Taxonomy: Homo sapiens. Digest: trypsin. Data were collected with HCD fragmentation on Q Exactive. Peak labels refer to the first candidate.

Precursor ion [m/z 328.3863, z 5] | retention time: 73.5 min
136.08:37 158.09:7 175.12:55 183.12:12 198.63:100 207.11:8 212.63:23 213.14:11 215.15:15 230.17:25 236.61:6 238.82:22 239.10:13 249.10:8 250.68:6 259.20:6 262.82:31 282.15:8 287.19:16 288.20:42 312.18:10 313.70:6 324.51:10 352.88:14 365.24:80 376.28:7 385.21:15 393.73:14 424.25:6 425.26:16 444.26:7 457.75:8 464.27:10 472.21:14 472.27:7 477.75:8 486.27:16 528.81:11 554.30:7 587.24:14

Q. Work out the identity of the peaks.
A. 158.09 y1-NH3 | 175.12 y1 | 213.14 y3²⁺ | 230.17 whole tag | 262.82 b4³⁺ | 288.20 y2 | 324.51 b6³⁺ | 385.21 b4-NH3²⁺ | 393.73 b4²⁺ | 425.26 y3 | 457.75 b5²⁺ | 477.75 b6-NH3²⁺ | 486.27 b6²⁺ | 554.30 y4

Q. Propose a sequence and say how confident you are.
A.
  (tmt)-RREDQGLEHLR (prob. 0.99)

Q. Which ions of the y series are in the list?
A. y1, y2, y3 and y4.

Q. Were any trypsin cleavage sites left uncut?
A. 2 in total, after R1 and R2.